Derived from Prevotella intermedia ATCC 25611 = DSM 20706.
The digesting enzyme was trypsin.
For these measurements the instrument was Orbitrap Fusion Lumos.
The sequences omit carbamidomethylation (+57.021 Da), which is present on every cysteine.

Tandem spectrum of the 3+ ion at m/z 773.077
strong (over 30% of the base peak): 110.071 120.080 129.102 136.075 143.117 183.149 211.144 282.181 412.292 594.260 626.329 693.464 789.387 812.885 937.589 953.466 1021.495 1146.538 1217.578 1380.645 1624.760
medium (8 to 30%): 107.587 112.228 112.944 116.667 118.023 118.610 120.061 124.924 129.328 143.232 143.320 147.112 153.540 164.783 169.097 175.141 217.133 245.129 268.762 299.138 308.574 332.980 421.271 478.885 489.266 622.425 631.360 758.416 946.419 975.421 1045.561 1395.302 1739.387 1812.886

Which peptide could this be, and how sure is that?
1. KLVAPLAPFYADELYHDLGGK - 0.99

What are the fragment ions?
812.89 y14^2+, 129.10 y1-H2O, 693.46 b7, 136.08 immonium Y, 1624.76 y14, 412.29 b4, 626.33 y6, 211.14 internal PL, 1217.58 y11, 282.18 internal APL, 953.47 y17^2+, 1380.65 y12, 789.39 y7, 120.08 immonium F, 183.15 internal PL-CO, 1146.54 y10, 937.59 b9, 110.07 immonium H, 622.43 b6, 245.13 internal PF, 169.10 internal AP, 217.13 internal PF-CO, 489.27 y5, 147.11 y1

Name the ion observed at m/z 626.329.
For m/z 626.329, the assignment is y6: the last 6 residues (HDLGGK), charge 1+.

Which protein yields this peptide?
Isoleucine--tRNA ligase (ileS, A0AAD1BKA8), residues 942 to 962.

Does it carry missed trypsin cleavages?
n = 1; after K1.

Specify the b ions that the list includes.
b4, b6, b7 and b9.